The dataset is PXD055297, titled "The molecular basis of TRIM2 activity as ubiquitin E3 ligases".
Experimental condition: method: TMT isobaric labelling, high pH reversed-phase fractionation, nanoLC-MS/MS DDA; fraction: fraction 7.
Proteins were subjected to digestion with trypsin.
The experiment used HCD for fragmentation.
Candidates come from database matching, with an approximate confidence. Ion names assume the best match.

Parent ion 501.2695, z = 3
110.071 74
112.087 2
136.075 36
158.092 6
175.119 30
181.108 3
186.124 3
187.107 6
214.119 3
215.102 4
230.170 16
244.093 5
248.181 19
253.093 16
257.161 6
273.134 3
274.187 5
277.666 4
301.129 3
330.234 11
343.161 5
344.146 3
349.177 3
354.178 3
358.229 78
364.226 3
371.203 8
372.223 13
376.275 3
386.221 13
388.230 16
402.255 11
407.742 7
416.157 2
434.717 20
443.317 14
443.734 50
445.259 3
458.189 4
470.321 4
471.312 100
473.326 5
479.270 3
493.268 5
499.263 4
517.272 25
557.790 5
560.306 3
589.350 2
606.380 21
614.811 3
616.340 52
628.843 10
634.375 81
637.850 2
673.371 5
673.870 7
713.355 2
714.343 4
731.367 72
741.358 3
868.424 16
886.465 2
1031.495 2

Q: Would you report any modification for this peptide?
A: Yes, it bears a TMT 6/10/11-plex tag on the N-terminus.

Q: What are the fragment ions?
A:
m/z 175.119: y(1) +R
m/z 274.187: y(2) +V
m/z 388.230: y(3) +N
m/z 517.272: y(4) +E
m/z 616.340: y(5) +V
m/z 731.367: y(6) +D
m/z 868.424: y(7) +H
m/z 434.717: y(7)^2
m/z 1031.495: y(8) +Y
m/z 358.229: b(1) +[+229.1629]-Q
m/z 471.312: b(2) +L
m/z 634.375: b(3) +Y
m/z 386.221: b(4)^2 +H
m/z 886.465: b(5) +D
m/z 443.734: b(5)^2
m/z 493.268: b(6)^2 +V
m/z 557.790: b(7)^2 +E
m/z 614.811: b(8)^2 +N
m/z 158.092: y(1)-NH3
m/z 257.161: y(2)-NH3
m/z 371.203: y(3)-NH3
m/z 499.263: y(4)-H2O
m/z 713.355: y(6)-H2O
m/z 714.343: y(6)-NH3
m/z 330.234: a(1)
m/z 443.317: a(2)
m/z 606.380: a(3)
m/z 186.124: internal NV-CO
m/z 187.107: internal DV-CO
m/z 214.119: internal NV
m/z 215.102: internal DV
m/z 244.093: internal EN
m/z 253.093: internal HD
m/z 273.134: internal YH-CO
m/z 301.129: internal YH
m/z 343.161: internal VEN
m/z 344.146: internal DVE
m/z 416.157: internal YHD
m/z 458.189: internal DVEN
m/z 110.071: H immonium
m/z 112.087: R-NH3 immonium
m/z 136.075: Y immonium
m/z 230.170: intact tag

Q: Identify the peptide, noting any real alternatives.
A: [+229.1629]-QLYHDVENVR (confidence 0.99)

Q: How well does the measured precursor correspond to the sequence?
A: Calc. m/z 501.2702, error -1.4 ppm.

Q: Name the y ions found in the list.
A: y1, y2, y3, y4, y5, y6, y7 and y8.